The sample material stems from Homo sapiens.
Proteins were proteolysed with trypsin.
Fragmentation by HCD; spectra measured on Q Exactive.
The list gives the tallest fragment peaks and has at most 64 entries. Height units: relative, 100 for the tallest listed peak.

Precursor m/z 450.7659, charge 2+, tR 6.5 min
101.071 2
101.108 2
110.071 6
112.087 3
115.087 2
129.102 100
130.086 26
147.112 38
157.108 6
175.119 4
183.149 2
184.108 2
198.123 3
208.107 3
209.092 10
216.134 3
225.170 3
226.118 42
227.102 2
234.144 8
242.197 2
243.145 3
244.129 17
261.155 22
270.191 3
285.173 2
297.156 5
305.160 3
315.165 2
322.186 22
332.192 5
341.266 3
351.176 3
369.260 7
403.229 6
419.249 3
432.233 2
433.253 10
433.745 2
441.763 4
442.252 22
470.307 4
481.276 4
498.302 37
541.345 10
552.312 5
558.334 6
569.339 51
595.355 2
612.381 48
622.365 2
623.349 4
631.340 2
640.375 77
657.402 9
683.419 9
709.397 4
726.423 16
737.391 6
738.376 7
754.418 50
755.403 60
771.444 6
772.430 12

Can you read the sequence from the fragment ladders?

With a charge of 2+, the precursor at m/z 450.7659 amounts to 899.517 Da as a neutral molecule.

y series, C-terminal residue first, counted from water plus a proton (19.018):
y1 147.112: +128.094 = K
y2 261.155: +114.043 = N
y3 332.192: +71.037 = A
y4 403.229: +71.037 = A
y6 631.340: +228.111 = a gap consistent with D + L/I, or E + V, or M + P
Last y ion to whole peptide (MH+): 269.18 = a gap consistent with L/I + R

b-ion series, N-terminus onward, starting at 1.007 (a proton):
b2 270.191: +269.184 = a gap consistent with L/I + R
b3 369.260: +99.069 = V
b4 498.302: +129.042 = E
b5 569.339: +71.037 = A
b6 640.375: +71.036 = A
b7 754.418: +114.043 = N
Difference between MH+ less water and the last b ion: 128.10 = K

Together the steps give [gap 269.184]VEAANK, with each open stretch written as its mass.

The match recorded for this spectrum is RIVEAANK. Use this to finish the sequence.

269.184: RI, 269.185 by calculation
The peptide's calculated mass is 899.519 Da.

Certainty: almost certain, 99%
Peak identities: 147.11 = y1 +K, 261.16 = y2 +N, 332.19 = y3 +A, 403.23 = y4 +A, 631.34 = y6 +VE, 270.19 = b2 +RI, 369.26 = b3 +V, 498.30 = b4 +E, 569.34 = b5 +A, 285.17 = b5++, 640.38 = b6 +A, 754.42 = b7 +N, 129.10 = y1-H2O, 130.09 = y1-NH3, 243.15 = y2-H2O, 244.13 = y2-NH3, 315.17 = y3-NH3, 481.28 = b4-NH3, 552.31 = b5-NH3, 622.37 = b6-H2O, 623.35 = b6-NH3, 737.39 = b7-NH3, 242.20 = a2, 341.27 = a3, 470.31 = a4, 541.35 = a5, 612.38 = a6, 726.42 = a7, 441.76 = precursor-H2O++, 442.25 = precursor-NH3++, 101.11 = imm K, 112.09 = imm R-NH3